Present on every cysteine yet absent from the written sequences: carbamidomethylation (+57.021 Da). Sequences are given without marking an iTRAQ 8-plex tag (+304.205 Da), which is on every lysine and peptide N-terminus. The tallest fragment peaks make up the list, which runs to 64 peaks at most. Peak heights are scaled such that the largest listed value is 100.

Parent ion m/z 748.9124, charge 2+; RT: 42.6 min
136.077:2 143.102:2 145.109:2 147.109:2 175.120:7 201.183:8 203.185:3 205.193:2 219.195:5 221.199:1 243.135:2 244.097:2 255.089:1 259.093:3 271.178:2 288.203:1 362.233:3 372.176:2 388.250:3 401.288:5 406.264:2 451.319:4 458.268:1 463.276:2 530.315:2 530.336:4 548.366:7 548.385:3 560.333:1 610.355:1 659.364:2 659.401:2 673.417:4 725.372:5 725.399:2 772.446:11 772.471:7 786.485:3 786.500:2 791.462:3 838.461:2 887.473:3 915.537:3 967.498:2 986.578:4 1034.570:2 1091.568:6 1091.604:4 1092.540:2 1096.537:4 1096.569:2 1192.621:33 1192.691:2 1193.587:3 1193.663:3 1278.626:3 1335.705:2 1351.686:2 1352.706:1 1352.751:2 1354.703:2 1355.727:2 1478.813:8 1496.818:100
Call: TGFDLEEILR
Estimated confidence: near certain
Modified residues: only the fixed ones | Formula: C60[13C]7H109N16[15N]O21 | Calculated mass: 1495.8189 Da | Error: -5.8 ppm | Explained intensity: 51% | Bonds covered: 9 of 9 | Protein match: Armadillo-like repeats domain-containing protein (Ahy_A08g040696, A0A445BZZ7) | Residues: 180-189 | Taxon: Arachis hypogaea | Observed mass: 1495.810 Da
What each peak is:
y1: 175.12
y2: 288.20
y3: 401.29
y4: 530.34
y5: 659.36
y6: 772.45
y7: 887.47
y8: 1034.57
y9: 1091.57
b1: 406.26
b2: 463.28
b3: 610.36
b4: 725.37
b5: 838.46
b6: 967.50
b7: 1096.54
y2-17: 271.18
parent: 1496.82
Likely interfering peptide: GPTLLEALDQINEPK [z=3] - y1 451.32, y2 548.37, b3 560.33, b4 673.42, b5 786.50, b6 915.54, b7 986.58

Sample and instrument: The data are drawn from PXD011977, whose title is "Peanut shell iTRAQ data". The material is from Arachis hypogaea. Conditions of this sample: run type: fraction series; material: shell; extract: high-pH reversed-phase peptide fraction; itraq channels: mixed treatment conditions. Protease for the digest: trypsin. MS/MS acquired on TripleTOF 5600.